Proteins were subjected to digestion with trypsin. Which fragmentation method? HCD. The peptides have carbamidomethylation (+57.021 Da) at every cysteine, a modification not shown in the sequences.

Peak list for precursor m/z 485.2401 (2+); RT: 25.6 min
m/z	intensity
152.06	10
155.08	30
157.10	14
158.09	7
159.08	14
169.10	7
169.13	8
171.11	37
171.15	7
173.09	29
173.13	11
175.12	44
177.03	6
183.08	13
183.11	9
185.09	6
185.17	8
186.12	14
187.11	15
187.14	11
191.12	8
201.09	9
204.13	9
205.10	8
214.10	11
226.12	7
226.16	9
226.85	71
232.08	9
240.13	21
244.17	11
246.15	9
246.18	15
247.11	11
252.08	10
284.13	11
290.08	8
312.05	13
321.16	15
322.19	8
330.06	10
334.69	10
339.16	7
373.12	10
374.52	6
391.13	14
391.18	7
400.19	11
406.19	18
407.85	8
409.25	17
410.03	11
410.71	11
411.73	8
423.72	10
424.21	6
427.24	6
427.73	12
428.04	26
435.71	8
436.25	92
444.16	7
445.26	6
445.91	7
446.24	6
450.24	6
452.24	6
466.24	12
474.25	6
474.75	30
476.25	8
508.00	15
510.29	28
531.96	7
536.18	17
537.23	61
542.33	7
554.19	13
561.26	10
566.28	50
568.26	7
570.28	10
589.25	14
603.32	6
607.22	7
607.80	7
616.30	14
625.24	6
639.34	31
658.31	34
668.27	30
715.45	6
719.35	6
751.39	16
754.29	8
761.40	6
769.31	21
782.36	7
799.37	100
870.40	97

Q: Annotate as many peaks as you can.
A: 171.11 [b2], 246.18 [y2], 373.12 [int CET-18], 391.13 [int CET], 391.18 [y6-18^2], 400.19 [y6^2], 409.25 [y3], 435.71 [y7^2], 510.29 [y4], 554.19 [int CETY], 639.34 [y5], 799.37 [y6], 870.40 [y7]

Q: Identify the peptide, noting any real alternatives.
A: VACETYVK
Chance of being right: 99%

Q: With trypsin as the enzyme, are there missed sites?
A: The peptide contains none.

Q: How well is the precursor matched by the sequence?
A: Taking 485.2391 as the calculated m/z, the error equals +2.0 ppm.

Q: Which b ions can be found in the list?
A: b2.

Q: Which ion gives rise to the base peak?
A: The peak at m/z 799.37 belongs to y6, i.e. the last 6 residues (CETYVK), charge 1+.